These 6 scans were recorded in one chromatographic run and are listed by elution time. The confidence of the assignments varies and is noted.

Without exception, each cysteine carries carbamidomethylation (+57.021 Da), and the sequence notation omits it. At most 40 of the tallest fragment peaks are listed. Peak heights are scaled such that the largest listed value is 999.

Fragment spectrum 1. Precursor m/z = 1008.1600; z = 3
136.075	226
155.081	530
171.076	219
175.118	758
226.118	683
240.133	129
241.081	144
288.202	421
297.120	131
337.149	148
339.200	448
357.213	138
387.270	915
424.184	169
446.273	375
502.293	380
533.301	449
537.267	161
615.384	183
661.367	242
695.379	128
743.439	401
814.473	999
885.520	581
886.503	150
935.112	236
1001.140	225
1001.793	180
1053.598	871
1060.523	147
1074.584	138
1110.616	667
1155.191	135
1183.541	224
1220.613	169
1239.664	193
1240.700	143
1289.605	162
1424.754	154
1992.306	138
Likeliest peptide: (ac)-ESPGALVETSAGEEAQGQEGPAAAQLDVLR (very likely)
Modified residues: acetylation on the N-terminus | Mass error: +1.8 ppm | Explained intensity: 66% | Protein: Guanine nucleotide exchange factor for Rab-3A (RAB3IL1, Q8TBN0) | Neutral mass: 3021.458 Da
Marked peaks:
175.118,y1
288.202,y2
387.270,y3
502.293,y4
615.384,y5
743.439,y6
814.473,y7
885.520,y8
1053.598,y10
1110.616,y11
1239.664,y12
1424.754,y14
241.081,b2-H2O
155.081,internal PG
226.118,internal PGA
240.133,internal PAA
339.200,internal PGAL

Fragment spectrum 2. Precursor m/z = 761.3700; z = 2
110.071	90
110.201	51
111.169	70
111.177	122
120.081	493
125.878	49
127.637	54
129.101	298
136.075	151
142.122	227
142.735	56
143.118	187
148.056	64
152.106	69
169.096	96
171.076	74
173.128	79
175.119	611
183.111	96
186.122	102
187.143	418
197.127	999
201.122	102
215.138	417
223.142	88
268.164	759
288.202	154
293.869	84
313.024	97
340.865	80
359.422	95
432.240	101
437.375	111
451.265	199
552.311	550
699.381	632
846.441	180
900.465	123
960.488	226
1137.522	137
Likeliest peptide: ITSVCN(deam)FFTYIR (likely) / ITSVCNFFTYIR at M+1 (long shot)
The 1 Da shift has two readings: isotope or deamidation.
Protein: Rab-3A-interacting protein (RAB3IP, Q96QF0) | Neutral mass: 1520.725 Da
Marked peaks (first sequence):
175.119,y1
288.202,y2
451.265,y3
552.311,y4
699.381,y5
846.441,y6
215.138,b2
197.127,b2-H2O
187.143,a2
120.081,imm F
136.075,imm Y

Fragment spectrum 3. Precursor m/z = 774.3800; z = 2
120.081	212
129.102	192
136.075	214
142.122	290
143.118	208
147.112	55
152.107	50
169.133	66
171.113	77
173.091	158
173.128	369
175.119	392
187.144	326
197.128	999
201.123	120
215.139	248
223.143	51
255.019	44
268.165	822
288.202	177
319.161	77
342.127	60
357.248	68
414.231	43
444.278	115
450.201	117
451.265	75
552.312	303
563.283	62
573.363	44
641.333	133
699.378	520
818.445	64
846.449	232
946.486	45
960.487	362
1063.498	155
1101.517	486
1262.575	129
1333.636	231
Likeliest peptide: (carb)-ITAVCNFFTYIR (very likely)
Modified residues: carbamylation on the N-terminus | Mass error: -9.5 ppm | Explained intensity: 32% | Protein: Guanine nucleotide exchange factor for Rab-3A (RAB3IL1, Q8TBN0) | Neutral mass: 1546.745 Da
Marked peaks:
175.119,y1
288.202,y2
451.265,y3
552.312,y4
699.378,y5
846.449,y6
960.487,y7
129.102,a1
120.081,imm F
136.075,imm Y

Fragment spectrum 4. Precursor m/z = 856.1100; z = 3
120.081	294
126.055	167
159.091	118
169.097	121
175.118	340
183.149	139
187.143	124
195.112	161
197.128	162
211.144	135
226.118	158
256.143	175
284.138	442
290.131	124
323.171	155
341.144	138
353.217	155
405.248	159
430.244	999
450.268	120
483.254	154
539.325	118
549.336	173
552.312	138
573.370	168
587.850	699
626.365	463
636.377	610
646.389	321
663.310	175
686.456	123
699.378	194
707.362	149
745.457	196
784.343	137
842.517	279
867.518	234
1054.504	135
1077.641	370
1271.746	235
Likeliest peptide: MWSGPPQPDQGLPPPLAAVPVPWK at M+1 (likely) / MWSGPPQPDQ(deam)GLPPPLAAVPVPWK (long shot)
The 1 Da shift has two readings: isotope or deamidation.
Protein: Guanine nucleotide exchange factor for Rab-3A (RAB3IL1, Q8TBN0) | Neutral mass: 2565.308 Da (M+1 peak)
Marked peaks (first sequence):
430.244,y3
626.365,y5
1077.641,y10
539.325,y10++
587.850,y11++
1271.746,y12
636.377,y12++
784.343,b7
290.131,a2
183.149,internal LP-CO
195.112,internal PP
197.128,internal VP
211.144,internal LP
226.118,internal PQ
256.143,internal PW-CO
284.138,internal PW
323.171,internal PPQ
341.144,internal QPD
353.217,internal PLAA
405.248,internal LPPP
450.268,internal PPLAA
549.336,internal PPLAAV
663.310,internal PPQPDQ
159.091,imm W

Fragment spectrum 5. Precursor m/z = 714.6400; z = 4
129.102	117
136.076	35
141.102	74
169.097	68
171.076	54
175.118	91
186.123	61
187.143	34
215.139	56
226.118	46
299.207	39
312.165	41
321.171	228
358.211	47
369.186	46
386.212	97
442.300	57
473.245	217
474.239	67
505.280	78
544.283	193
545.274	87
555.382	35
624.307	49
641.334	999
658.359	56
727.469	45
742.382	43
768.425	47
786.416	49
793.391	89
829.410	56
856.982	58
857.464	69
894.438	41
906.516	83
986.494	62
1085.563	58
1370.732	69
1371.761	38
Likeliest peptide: GKIDMLQAEVTALKTLVITSTPASPNR at M+1 (very likely)
Modified residues: none | Explained intensity: 79% | Protein: Guanine nucleotide exchange factor for Rab-3A (RAB3IL1, Q8TBN0) | Neutral mass: 2854.531 Da (M+1 peak)
Marked peaks:
175.118,y1
386.212,y3
473.245,y4
544.283,y5
641.334,y6
321.171,y6++
742.382,y7
829.410,y8
186.123,b2
299.207,b3
545.274,b5
658.359,b6
786.416,b7
986.494,b9
1085.563,b10
1370.732,b13
856.982,b16++
906.516,b17++
369.186,y3-NH3
624.307,y6-NH3
312.165,y6-H2O++
169.097,b2-NH3
141.102,b3-H2O++
187.143,internal TL-CO
215.139,internal TL
442.300,internal KTLV

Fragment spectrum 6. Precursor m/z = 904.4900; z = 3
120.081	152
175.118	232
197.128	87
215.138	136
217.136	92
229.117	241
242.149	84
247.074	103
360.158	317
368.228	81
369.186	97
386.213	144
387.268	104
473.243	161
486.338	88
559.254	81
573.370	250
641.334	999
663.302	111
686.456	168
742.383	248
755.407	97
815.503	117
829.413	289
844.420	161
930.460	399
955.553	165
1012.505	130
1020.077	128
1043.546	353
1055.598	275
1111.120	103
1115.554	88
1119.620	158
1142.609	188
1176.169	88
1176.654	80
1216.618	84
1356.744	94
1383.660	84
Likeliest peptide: IDMLQAEVTALK(ac)TLVITSTPASPNR (very likely) / (ac)-IDMLQAEVTALKTLVITSTPASPNR (long shot)
Localization is not certain.
Modified residues: acetylation on K12 | Mass error: -3.4 ppm | Explained intensity: 60% | Protein: Guanine nucleotide exchange factor for Rab-3A (RAB3IL1, Q8TBN0) | Neutral mass: 2710.448 Da
Marked peaks (first sequence):
175.118,y1
386.213,y3
641.334,y6
742.383,y7
829.413,y8
930.460,y9
1043.546,y10
1142.609,y11
1356.744,y13
1176.654,y22++
229.117,b2
360.158,b3
473.243,b4
369.186,y3-NH3
197.128,internal TL-H2O
215.138,internal TL
242.149,internal LQ
247.074,internal DM

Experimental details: The sample analysed here came from Homo sapiens. Digestion enzyme: trypsin. Fragmentation: HCD.